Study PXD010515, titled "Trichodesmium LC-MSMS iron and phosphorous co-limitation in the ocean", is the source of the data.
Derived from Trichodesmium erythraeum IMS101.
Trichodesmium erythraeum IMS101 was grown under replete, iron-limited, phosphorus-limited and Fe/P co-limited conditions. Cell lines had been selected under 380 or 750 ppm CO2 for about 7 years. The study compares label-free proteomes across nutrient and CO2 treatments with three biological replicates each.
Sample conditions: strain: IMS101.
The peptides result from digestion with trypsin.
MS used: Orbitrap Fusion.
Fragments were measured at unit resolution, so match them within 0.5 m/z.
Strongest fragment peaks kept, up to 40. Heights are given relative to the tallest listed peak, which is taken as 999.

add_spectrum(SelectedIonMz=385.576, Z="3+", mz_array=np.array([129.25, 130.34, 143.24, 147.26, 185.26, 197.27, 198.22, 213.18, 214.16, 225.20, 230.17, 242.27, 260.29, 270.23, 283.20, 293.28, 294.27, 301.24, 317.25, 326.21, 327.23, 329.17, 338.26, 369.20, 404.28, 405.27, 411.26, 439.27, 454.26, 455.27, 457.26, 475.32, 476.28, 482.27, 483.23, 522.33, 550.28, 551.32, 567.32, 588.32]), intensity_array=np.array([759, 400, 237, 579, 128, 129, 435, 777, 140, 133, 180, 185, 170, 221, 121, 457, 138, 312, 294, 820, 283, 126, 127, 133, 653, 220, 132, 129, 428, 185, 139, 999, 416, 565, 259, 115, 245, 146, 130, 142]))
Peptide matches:
  LKPDLIASGIK, secure, 99%
Modifications: none
Formula: C53H95N13O15
Calculated monoisotopic mass: 1153.7071 Da
Matched intensity: 38%
Cleavages seen: 7 of 10
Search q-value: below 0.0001
From protein: Nitrogenase protein alpha chain (nifD, O84929)
Protein positions: 418-428
Organism: Trichodesmium erythraeum
Precursor neutral mass: 1153.706 Da
Order not shown by the fragments: L1-D4
Matched peaks: [(475.32, "y(5)"), (404.28, "y(4)"), (147.26, "y(1)"), (454.26, "b(4)"), (476.28, "y(5) 13C"), (317.25, "y(3)"), (405.27, "y(4) 13C"), (242.27, "b(2) or y(2)-H2O"), (260.29, "y(2)"), (588.32, "y(6)"), (457.26, "y(9)++ or y(5)-H2O"), (225.20, "b(2)-NH3"), (567.32, "b(5)"), (439.27, "b(9)-H2O++")]